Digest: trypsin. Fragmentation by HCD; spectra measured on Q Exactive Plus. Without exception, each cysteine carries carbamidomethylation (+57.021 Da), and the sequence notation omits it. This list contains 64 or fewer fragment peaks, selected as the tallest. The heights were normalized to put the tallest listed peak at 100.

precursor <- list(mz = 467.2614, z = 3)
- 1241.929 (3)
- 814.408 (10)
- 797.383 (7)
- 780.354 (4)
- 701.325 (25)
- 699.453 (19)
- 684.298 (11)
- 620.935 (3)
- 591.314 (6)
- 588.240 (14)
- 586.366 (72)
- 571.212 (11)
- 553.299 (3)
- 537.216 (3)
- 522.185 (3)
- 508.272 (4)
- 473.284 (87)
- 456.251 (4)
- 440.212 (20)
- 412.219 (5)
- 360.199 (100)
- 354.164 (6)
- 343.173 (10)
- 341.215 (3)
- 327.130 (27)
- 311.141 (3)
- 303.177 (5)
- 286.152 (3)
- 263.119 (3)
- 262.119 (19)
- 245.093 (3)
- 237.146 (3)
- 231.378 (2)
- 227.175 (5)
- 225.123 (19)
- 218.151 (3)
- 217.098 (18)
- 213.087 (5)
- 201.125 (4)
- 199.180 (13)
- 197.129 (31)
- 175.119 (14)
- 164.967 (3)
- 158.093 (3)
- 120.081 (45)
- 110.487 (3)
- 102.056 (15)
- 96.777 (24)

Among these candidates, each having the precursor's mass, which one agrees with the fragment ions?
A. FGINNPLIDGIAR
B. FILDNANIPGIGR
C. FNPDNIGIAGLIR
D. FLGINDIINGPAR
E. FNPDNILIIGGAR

E fits best.

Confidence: 99%
Annotation: 120.081 F immonium; 158.093 y1-NH3; 175.119 y1; 199.180 int(IL-CO); 213.087 int(PD); 227.175 int(IL); 237.146 y5 2+; 245.093 b2-NH3; 262.119 b2; 286.152 y3-NH3; 303.177 y3; 327.130 int(NPD); 343.173 y4-NH3; 360.199 y4; 440.212 int(PDNI); 473.284 y5; 553.299 int(PDNIL); 571.212 b5-NH3; 586.366 y6; 588.240 b5; 684.298 b6-NH3; 699.453 y7; 701.325 b6; 797.383 b7-NH3; 814.408 b7